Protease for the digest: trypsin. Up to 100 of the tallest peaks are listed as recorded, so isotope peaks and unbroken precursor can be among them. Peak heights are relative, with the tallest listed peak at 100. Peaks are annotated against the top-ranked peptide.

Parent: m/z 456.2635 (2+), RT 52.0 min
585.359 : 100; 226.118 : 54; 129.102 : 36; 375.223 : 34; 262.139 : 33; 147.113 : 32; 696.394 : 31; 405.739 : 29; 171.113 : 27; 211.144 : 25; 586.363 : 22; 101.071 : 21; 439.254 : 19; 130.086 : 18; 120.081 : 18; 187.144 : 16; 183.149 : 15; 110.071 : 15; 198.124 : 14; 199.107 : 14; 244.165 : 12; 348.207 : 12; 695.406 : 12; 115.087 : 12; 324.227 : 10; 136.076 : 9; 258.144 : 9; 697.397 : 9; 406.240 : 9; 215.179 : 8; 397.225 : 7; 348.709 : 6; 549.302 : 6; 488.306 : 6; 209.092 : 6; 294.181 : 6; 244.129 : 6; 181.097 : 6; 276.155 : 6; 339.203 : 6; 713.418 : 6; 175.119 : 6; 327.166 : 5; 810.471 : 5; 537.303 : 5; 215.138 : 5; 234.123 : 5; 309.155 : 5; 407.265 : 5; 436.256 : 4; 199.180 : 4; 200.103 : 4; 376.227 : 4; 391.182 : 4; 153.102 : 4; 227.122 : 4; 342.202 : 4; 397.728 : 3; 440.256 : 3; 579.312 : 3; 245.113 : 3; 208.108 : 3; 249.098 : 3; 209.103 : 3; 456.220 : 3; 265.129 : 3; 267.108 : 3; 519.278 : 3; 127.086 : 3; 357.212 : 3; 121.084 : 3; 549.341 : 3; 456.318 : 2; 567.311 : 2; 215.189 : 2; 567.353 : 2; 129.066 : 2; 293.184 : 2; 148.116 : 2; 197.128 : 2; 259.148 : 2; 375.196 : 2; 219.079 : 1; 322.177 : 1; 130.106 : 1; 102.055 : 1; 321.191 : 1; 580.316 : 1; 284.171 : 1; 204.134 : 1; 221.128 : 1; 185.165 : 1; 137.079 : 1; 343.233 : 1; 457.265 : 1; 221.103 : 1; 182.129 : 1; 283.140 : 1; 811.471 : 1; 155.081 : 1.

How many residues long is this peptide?
Residues: 8.

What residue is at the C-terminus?
It is lysine (K).

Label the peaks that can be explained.
147.113 = y1 +K, 262.139 = y2 +D, 375.223 = y3 +I, 488.306 = y4 +I, 585.359 = y5 +P, 293.184 = y5^2, 713.418 = y6 +Q, 357.212 = y6^2, 810.471 = y7 +P, 405.739 = y7^2, 199.107 = b2 +TP, 327.166 = b3 +Q, 537.303 = b5 +PI, 129.102 = y1-18, 130.086 = y1-17, 244.129 = y2-18, 245.113 = y2-17, 567.353 = y5-18, 695.406 = y6-18, 696.394 = y6-17, 348.207 = y6-18^2, 397.225 = y7-17^2, 181.097 = b2-18, 309.155 = b3-18, 171.113 = a2, 183.149 = PI-28 internal, 198.124 = PQ-28 internal, 211.144 = PI internal, 226.118 = PQ internal, 324.227 = PII internal, 339.203 = QPI internal, 342.202 = IID internal, 436.256 = PQPI internal, 439.254 = PIID internal, 549.341 = PQPII internal, 101.071 = immonium Q, 130.106 = y1-18+i, 148.116 = y1+i, 227.122 = PQ internal+i, 348.709 = y6-18^2+i, 376.227 = y3+i, 397.728 = y7-17^2+i, 406.240 = y7^2+i, 440.256 = PIID internal+i, 586.363 = y5+i, 697.397 = y6-17+i, 811.471 = y7+i

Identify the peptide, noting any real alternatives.
TPQPIIDK, high, 99%

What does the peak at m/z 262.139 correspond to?
The annotation at m/z 262.139 is y2, which stands for the last 2 residues (DK), charge 1+.

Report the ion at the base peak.
The m/z 585.359 peak is y5, meaning the last 5 residues (PIIDK), charge 1+.

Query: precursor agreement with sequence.
The m/z calculates to 456.2635, so the error is +0.1 ppm.